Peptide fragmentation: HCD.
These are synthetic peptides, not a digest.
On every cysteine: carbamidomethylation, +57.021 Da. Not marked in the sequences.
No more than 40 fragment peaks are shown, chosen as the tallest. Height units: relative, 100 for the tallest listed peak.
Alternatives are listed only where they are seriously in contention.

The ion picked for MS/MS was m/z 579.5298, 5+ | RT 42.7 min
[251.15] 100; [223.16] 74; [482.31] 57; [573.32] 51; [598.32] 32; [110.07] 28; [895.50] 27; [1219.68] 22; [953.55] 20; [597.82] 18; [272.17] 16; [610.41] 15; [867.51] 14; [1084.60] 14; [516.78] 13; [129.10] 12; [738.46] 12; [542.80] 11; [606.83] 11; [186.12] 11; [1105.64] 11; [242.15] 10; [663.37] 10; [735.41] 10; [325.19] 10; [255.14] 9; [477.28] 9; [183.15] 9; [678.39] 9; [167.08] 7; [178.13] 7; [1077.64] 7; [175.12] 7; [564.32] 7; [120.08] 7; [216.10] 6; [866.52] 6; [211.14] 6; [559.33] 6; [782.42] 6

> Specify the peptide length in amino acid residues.
Number of residues: 26.

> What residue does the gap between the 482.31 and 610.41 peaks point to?
That is a gap of 128.10, so it matches lysine (K) (residue mass 128.09).

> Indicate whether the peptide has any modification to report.
No modifications to list.

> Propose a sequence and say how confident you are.
HLPDLAARGTLPLNVIQMSQQKPLPR
Confidence: high, 99%

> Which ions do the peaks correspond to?
175.12 -> y1; 272.17 -> y2; 482.31 -> y4; 610.41 -> y5; 738.46 -> y6; 866.52 -> y7; 953.55 -> y8; 477.28 -> y8²⁺; 1084.60 -> y9; 542.80 -> y9²⁺; 606.83 -> y10²⁺; 663.37 -> y11²⁺; 251.15 -> b2; 516.78 -> b10²⁺; 573.32 -> b11²⁺; 678.39 -> b13²⁺; 735.41 -> b14²⁺; 255.14 -> y2-NH3; 597.82 -> y10-H2O²⁺; 598.32 -> y10-NH3²⁺; 564.32 -> b11-H2O²⁺; 223.16 -> a2; 183.15 -> int(LP-CO); 211.14 -> int(LP); 216.10 -> int(SQ); 242.15 -> int(IQ); 325.19 -> int(PLN); 110.07 -> immonium H